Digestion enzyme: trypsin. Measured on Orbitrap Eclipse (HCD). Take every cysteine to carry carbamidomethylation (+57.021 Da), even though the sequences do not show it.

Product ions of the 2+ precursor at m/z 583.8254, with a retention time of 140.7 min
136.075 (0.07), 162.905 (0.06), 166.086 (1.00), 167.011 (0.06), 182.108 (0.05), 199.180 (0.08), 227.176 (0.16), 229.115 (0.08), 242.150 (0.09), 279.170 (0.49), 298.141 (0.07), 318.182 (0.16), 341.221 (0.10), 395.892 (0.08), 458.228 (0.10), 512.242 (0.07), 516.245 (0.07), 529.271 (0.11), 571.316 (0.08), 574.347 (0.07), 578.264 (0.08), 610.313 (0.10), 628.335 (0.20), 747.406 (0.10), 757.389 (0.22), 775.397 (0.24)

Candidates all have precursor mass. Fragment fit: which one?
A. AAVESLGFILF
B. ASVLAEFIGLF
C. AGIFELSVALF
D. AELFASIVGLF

Candidate A. In terms of matched b and y ions, the counts are 7 for A, 3 for B, 3 for C and 2 for D.

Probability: 0.99
Fragment assignments: 166.086 y1 | 279.170 y2 | 242.150 b3 | 458.228 b5 | 571.316 b6 | 628.335 b7 | 775.397 b8 | 610.313 b7-H2O | 757.389 b8-H2O | 747.406 a8 | 199.180 internal IL-CO | 227.176 internal IL | 318.182 internal LGF